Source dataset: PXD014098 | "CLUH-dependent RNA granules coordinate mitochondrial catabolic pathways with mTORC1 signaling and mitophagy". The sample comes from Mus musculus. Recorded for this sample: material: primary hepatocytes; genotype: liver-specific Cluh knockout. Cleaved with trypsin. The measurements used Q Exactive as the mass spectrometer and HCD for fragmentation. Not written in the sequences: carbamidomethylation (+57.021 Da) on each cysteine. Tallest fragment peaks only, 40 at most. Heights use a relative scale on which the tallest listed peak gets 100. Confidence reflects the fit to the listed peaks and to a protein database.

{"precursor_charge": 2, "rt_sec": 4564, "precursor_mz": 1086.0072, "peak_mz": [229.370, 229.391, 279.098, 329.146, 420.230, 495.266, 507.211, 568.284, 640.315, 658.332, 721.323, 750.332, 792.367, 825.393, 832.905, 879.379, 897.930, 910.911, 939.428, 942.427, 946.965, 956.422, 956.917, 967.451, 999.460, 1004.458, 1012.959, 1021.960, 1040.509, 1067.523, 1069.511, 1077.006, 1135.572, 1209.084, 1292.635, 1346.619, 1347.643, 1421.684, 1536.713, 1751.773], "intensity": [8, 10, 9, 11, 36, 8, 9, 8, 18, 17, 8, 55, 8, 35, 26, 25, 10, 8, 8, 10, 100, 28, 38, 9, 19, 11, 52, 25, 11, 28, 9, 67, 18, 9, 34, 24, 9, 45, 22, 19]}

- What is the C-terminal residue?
  Lysine, written K.

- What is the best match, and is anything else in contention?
  YDVEKDEPVRDANGYCIK, probability 98%

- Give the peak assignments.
  279.098 b2, 420.230 y3, 507.211 b4, 640.315 y5, 750.332 b6, 825.393 y7, 832.905 y14(2+), 879.379 b7, 946.965 y16(2+), 956.422 b16(2+), 956.917 b16(2+) iso1, 1004.458 y17(2+), 1012.959 b17(2+), 1077.006 prec-H2O(2+), 1292.635 y11, 1346.619 b11, 1421.684 y12, 1536.713 y13, 1751.773 b15

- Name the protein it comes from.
  Long-chain fatty acid transport protein 2 (Slc27a2, O35488), residues 399 to 416.

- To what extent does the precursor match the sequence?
  The m/z calculates to 1086.0073, so the error is -0.1 ppm.